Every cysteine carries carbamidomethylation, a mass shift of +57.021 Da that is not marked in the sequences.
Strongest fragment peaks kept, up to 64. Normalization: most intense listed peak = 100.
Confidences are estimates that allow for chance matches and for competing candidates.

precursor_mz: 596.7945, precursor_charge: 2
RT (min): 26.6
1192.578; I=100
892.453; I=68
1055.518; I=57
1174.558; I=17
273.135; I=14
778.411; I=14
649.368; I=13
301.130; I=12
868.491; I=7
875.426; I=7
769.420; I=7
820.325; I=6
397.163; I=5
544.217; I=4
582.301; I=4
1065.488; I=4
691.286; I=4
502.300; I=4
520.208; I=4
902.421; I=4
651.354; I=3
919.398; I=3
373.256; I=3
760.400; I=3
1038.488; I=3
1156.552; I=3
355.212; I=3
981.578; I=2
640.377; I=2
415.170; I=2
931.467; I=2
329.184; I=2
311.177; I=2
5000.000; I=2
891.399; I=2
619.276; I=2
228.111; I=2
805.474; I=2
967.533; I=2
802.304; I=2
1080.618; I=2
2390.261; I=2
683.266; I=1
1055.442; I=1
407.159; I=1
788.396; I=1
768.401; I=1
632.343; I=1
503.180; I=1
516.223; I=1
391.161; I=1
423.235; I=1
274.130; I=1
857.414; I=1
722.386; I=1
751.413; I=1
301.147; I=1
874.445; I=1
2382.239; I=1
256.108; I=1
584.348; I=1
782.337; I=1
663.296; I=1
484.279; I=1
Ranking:
1. HYNEFEVVR (very high)
Modified residues: none
Chemical formula: C54H77N15O16
Theoretical neutral mass: 1191.5673 Da
Mass error: +6.0 ppm
Intensity explained: 77%
Bonds covered: 7 of 8
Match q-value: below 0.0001
Precursor neutral mass: 1191.574 Da
Annotated peaks:
273.135 a2+
301.130 b2+
373.256 y3+
391.161 internal NEF
397.163 b3-H2O+
407.159 internal YNE
415.170 b3+
502.300 y4+
516.223 a4+
520.208 internal NEFE
544.217 b4+
632.343 y5-NH3+
649.368 y5+
691.286 b5+
760.400 y6-H2O+
778.411 y6+
820.325 b6+
874.445 y7-H2O+
875.426 y7-NH3+
891.399 a7+
892.453 y7+
919.398 b7+
1038.488 y8-NH3+
1055.518 y8+
1192.578 p+

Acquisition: Sample from Adineta vaga. Sample conditions: material: whole animal soluble protein extract. The digest was prepared with trypsin. These spectra were measured on timsTOF Pro.